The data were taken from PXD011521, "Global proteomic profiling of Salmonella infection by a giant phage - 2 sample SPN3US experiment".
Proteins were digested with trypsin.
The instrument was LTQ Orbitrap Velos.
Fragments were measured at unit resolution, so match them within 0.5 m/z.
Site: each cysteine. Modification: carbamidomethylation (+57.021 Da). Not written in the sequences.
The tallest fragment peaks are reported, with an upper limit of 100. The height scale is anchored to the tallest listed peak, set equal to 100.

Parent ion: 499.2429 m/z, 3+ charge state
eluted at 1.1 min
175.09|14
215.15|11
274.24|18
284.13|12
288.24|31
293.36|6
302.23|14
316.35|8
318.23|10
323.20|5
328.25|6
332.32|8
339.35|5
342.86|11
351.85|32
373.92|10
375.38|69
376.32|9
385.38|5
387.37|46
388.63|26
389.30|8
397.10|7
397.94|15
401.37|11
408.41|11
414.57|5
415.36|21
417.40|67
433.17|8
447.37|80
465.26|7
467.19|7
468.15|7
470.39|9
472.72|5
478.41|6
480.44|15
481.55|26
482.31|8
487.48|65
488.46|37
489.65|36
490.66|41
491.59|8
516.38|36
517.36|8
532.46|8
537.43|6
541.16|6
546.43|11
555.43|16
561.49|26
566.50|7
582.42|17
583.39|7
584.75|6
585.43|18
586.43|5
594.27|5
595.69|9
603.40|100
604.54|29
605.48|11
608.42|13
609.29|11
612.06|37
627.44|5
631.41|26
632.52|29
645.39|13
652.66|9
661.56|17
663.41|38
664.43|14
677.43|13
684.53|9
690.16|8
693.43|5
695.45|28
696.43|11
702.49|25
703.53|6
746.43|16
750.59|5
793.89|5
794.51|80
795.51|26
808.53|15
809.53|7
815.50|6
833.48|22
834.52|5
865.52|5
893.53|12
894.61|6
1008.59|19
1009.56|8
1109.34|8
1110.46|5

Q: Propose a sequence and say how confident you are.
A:
* VDLSTFSDDEVLR (0.99)

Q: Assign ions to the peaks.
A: 175.09 y1 | 215.15 b2 | 288.24 y2 | 316.35 y5++ | 323.20 b6-H2O++ | 328.25 b3 | 332.32 b6++ | 373.92 y6++ | 387.37 y3 | 415.36 b4 | 417.40 y7++ | 433.17 b8++ | 490.66 y8++ or b9++ | 516.38 y4 or b5 | 546.43 b10-H2O++ | 555.43 b10++ | 584.75 y10++ | 631.41 y5 | 645.39 b6-H2O | 661.56 b12++ | 663.41 b6 | 664.43 b6 13C | 746.43 y6 | 750.59 b7 | 815.50 y7-H2O | 833.48 y7 | 834.52 y7 13C | 865.52 b8

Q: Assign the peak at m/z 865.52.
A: The peak at m/z 865.52 is assigned to b8, which represents the first 8 residues (VDLSTFSD), charge 1+.